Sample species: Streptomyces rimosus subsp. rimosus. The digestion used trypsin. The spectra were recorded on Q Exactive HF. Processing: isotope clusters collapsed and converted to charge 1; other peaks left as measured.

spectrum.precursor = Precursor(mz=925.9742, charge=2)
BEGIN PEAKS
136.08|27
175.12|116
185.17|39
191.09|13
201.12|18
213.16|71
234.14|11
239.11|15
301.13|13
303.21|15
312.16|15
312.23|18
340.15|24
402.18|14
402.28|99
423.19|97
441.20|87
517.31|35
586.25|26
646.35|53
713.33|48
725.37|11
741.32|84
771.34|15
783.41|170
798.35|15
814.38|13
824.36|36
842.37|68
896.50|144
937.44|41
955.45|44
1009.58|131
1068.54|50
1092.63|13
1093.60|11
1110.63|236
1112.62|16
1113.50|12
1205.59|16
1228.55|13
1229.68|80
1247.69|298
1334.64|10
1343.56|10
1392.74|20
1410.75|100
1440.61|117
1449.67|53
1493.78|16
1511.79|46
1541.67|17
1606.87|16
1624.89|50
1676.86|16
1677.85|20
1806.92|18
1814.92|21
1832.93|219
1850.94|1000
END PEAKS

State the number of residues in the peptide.
15 residues long.

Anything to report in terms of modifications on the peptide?
Yes, it bears cyclisation to pyroglutamate on the N-terminus.

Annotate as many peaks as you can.
y1+ +R: 175.12
y2+ +K: 303.21
y3+ +V: 402.28
y4+ +D: 517.31
y5+ +E: 646.35
y6+ +H: 783.41
y7+ +L: 896.50
y8+ +L: 1009.58
y9+ +T: 1110.63
y10+ +H: 1247.69
y11+ +Y: 1410.75
y12+ +T: 1511.79
y13+ +I: 1624.89
b3+ +[Gln->pyro-Glu]-QDI: 340.15
b4+ +T: 441.20
b6+ +YH: 741.32
b7+ +T: 842.37
b8+ +L: 955.45
b9+ +L: 1068.54
b10+ +H: 1205.59
b11+ +E: 1334.64
b12+ +D: 1449.67
y9-H2O+: 1092.63
y9-NH3+: 1093.60
y10-H2O+: 1229.68
y11-H2O+: 1392.74
y12-H2O+: 1493.78
y13-H2O+: 1606.87
b4-H2O+: 423.19
b5-H2O+: 586.25
b7-H2O+: 824.36
b8-H2O+: 937.44
a3+: 312.16
a6+: 713.33
a7+: 814.38
precursor+: 1850.94
internal HT: 239.11
internal YH: 301.13
internal TYH: 402.18
immonium Y: 136.08

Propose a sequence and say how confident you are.
[Gln->pyro-Glu]-QDITYHTLLHEDVKR
Certainty: confident
Other possibilities: none

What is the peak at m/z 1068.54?
For m/z 1068.54, the assignment is b9+: the first 9 residues (QDITYHTLL), charge 1+.

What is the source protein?
Citrate synthase (gltA2, A0ABY3Z882), residues 110 to 124.